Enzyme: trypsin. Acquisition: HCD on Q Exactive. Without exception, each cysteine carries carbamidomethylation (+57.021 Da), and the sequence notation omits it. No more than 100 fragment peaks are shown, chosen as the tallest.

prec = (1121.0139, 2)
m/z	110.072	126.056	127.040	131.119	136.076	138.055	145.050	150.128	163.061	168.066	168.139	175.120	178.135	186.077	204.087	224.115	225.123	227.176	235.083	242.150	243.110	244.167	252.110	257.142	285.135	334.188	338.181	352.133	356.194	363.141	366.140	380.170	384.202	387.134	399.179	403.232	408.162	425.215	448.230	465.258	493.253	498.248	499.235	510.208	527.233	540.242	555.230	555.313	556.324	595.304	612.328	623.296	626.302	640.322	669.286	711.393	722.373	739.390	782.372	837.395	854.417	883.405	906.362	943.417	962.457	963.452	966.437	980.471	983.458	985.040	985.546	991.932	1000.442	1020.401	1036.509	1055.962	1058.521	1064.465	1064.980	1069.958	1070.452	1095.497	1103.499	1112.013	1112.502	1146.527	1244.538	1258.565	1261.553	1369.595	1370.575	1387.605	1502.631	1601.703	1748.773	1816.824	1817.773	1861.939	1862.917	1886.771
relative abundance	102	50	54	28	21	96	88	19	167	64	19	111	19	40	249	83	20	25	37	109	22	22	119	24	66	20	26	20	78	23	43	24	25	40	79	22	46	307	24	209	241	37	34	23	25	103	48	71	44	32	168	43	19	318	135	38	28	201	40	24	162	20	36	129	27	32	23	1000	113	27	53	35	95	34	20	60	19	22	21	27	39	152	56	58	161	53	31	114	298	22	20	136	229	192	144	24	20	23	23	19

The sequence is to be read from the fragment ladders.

The uncharged mass of the precursor at m/z 1121.0139 (2+) is 2240.013 Da.

y ladder, read from the C-terminal end, beginning with water plus a proton (19.018):
y1 175.120: +156.102 = R
y2 338.181: +163.061 = Y
y3 425.215: +87.034 = S
y4 540.242: +115.027 = D
y5 669.286: +129.044 = E
y6 782.372: +113.086 = L/I
y8 980.471: +198.099 = a gap (could be P + T, in either order)
y9 1095.497: +115.026 = D
y10 1258.565: +163.068 = Y
y11 1387.605: +129.040 = E
y12 1502.631: +115.026 = D
y13 1601.703: +99.072 = V
y14 1748.773: +147.070 = F
Subtracting the last y ion from MH+: 492.25 = an unresolved gap

The b series goes from the N-terminus, and its starting value is a proton (1.007):
b2 242.150: +241.143 = a gap (could be L/I + Q, in either order)
b3 356.194: +114.044 = N
b4 493.253: +137.059 = H
b5 640.322: +147.069 = F
b6 739.390: +99.068 = V
b7 854.417: +115.027 = D
b8 983.458: +129.041 = E
b9 1146.527: +163.069 = Y
b10 1261.553: +115.026 = D

That gives [241.143]NHFVDEYD[198.099]LEDSYR; these steps do not settle the rest. Leu and Ile weigh the same, so both are written L.

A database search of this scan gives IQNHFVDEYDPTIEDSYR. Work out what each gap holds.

241.143 Da is IQ, whose residues add up to 241.143.
198.099 Da is PT, whose residues add up to 198.100.
Calculated mass 2240.002 Da; observed 2240.013 Da.

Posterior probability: 0.99
Explained peaks: 110.072 = imm(H), 136.076 = imm(Y), 175.120 = y1, 224.115 = int NH-28, 225.123 = b2-17, 242.150 = b2, 243.110 = int QN, 252.110 = int NH, 257.142 = int HF-28, 285.135 = int HF, 338.181 = y2, 356.194 = b3, 380.170 = int QNH, 384.202 = int HFV, 399.179 = int NHF, 425.215 = y3, 465.258 = a4, 493.253 = b4, 498.248 = int NHFV, 499.235 = int HFVD, 540.242 = y4, 612.328 = a5, 623.296 = b5-17, 640.322 = b5, 669.286 = y5, 711.393 = a6, 739.390 = b6, 782.372 = y6, 837.395 = b7-17, 854.417 = b7, 943.417 = y15^2, 962.457 = y8-18, 963.452 = y8-17, 966.437 = b8-17, 980.471 = y8, 983.458 = b8, 991.932 = y16-17^2, 1000.442 = y16^2, 1055.962 = y17-17^2, 1064.465 = y17^2, 1095.497 = y9, 1112.013 = parent-18^2, 1112.502 = parent-17^2, 1146.527 = b9, 1258.565 = y10, 1261.553 = b10, 1369.595 = y11-18, 1370.575 = y11-17, 1387.605 = y11, 1502.631 = y12, 1601.703 = y13, 1748.773 = y14